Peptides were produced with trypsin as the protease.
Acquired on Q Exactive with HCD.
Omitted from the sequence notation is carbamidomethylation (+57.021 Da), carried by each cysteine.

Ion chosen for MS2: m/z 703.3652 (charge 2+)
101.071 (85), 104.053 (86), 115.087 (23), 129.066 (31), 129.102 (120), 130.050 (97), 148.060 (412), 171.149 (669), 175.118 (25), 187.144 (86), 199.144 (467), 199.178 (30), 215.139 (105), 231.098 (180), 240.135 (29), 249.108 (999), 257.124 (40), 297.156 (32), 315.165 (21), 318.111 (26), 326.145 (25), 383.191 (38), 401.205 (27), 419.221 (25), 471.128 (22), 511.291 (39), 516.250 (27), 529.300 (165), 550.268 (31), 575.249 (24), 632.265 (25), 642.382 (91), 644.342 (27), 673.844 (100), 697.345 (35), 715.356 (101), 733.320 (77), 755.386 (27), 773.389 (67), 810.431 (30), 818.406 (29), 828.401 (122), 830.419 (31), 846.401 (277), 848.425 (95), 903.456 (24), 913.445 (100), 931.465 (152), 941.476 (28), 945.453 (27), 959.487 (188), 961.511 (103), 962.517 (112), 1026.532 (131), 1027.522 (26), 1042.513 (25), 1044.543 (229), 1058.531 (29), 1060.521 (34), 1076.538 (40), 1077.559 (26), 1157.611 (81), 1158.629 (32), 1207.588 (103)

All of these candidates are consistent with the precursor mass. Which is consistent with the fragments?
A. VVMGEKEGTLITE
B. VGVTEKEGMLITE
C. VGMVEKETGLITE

Option A. Matching the b and y ions to the spectrum gives 12 for A, 5 for B and 8 for C.

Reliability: 99%
Annotation:
104.053 → imm. M
130.050 → y1-18
148.060 → y1
171.149 → a2
187.144 → int(TL-28)
199.144 → b2
215.139 → int(TL)
231.098 → y2-18
249.108 → y2
297.156 → int(GEK-18)
315.165 → int(GEK)
318.111 → int(MGE)
401.205 → int(EGTL)
516.250 → b5
644.342 → b6
755.386 → b7-18
773.389 → b7
830.419 → b8
903.456 → a9
913.445 → b9-18
931.465 → b9
1026.532 → b10-18
1027.522 → b10-17
1044.543 → b10
1058.531 → y10-18
1076.538 → y10
1157.611 → b11
1207.588 → y11